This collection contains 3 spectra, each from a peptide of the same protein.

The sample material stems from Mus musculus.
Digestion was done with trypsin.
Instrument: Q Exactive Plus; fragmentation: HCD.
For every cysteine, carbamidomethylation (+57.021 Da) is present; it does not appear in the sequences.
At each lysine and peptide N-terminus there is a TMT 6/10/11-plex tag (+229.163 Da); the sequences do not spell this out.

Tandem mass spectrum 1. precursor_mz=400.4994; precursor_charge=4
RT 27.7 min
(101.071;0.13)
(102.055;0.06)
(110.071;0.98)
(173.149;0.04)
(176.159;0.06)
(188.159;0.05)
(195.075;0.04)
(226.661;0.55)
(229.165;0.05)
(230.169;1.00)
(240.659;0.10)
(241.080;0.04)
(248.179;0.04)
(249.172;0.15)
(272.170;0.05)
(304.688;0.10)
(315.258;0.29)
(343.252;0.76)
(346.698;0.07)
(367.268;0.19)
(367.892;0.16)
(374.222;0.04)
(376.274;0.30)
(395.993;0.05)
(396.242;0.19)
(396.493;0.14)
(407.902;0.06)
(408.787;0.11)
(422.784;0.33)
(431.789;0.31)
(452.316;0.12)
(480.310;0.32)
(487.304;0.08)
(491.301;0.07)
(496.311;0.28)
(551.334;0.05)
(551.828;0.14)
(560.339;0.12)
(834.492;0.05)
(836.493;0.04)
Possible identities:
1) LHQEEKK [confident, 99%]
Fragment ions:
  230.169 whole tag
  110.071 immonium H
  343.252 b1
  422.784 y3-18(2+)
  480.310 b2
  431.789 y3(2+)
  376.274 y1
  315.258 a1
  496.311 y4(2+)
  367.268 y2(2+)
  396.242 p-17(4+)
  551.828 y5-17(2+)
  396.493 p-17(4+)+i
  101.071 immonium Q
  452.316 a2
  560.339 y5(2+)
  240.659 b2(2+)
  304.688 b3(2+)
  487.304 y4-18(2+)
  102.055 immonium E
  395.993 p-18(4+)
  551.334 y5-18(2+)

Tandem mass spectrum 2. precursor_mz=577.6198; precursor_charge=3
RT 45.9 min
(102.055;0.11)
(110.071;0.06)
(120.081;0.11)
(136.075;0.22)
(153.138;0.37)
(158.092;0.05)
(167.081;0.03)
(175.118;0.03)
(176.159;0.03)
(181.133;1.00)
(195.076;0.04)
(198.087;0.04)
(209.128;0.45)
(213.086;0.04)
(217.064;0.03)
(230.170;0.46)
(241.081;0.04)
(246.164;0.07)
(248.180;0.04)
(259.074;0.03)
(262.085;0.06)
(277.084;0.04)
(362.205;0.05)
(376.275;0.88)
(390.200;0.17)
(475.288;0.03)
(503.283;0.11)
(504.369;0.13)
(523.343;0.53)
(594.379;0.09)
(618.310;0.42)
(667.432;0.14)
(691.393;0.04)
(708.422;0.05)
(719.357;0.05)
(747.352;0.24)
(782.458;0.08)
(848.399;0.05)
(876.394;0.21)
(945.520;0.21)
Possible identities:
1) CLDEEM(ox)NAFK [confident, 99%]
Fragment ions:
  376.275 y1
  523.343 y2
  230.170 whole tag
  618.310 b3
  747.352 b4
  876.394 b5
  390.200 b1
  102.055 immonium E
  120.081 immonium F
  503.283 b2
  594.379 y3
  262.085 int. M(ox)N
  848.399 a5
  719.357 a4
  708.422 y4
  362.205 a1
  691.393 y4-17
  277.084 int. EM(ox)
  475.288 a2
  259.074 int. EM(ox)-18

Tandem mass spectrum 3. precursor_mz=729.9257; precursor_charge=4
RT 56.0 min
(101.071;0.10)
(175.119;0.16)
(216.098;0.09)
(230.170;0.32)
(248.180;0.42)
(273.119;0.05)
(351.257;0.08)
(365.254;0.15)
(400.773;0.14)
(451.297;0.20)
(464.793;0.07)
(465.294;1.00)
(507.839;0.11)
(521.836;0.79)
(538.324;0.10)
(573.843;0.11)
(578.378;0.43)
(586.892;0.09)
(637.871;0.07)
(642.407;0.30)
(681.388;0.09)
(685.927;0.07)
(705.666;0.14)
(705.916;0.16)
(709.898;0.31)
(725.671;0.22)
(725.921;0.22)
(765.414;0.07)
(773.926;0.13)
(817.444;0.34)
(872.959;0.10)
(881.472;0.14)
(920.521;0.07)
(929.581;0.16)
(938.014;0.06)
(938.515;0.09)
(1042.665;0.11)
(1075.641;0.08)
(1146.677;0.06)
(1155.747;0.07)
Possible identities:
1) KAAAELLQSQGSQAGGSQTLKR [confident, 99%]
Fragment ions:
  465.294 b5(2+)
  521.836 b6(2+)
  578.378 b7(2+)
  817.444 y14(2+)
  230.170 whole tag
  709.898 y12(2+)
  642.407 b8(2+)
  725.921 p-17(4+)+i
  725.671 p-17(4+)
  175.119 y1
  929.581 b5
  365.254 b3(2+)
  881.472 y15(2+)
  400.773 b4(2+)
  773.926 y13(2+)
  1042.665 b6
  573.843 y9(2+)
  101.071 immonium Q
  872.959 y15-17(2+)
  538.324 y8(2+)
  216.098 int. QS
  938.515 y16(2+)+i
  681.388 y11(2+)
  1075.641 y8
  685.927 b9(2+)
  1155.747 b7
  637.871 y10(2+)
  765.414 y13-17(2+)
  938.014 y16(2+)
  1146.677 y9
  273.119 int. SQG

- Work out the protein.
  Septin-6 (Septin6, Q9R1T4).

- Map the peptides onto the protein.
  LHQEEKK (374-380), CLDEEMNAFK (388-397), KAAAELLQSQGSQAGGSQTLKR (400-421).

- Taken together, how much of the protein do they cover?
  covered=39; length=434 residues; coverage=9%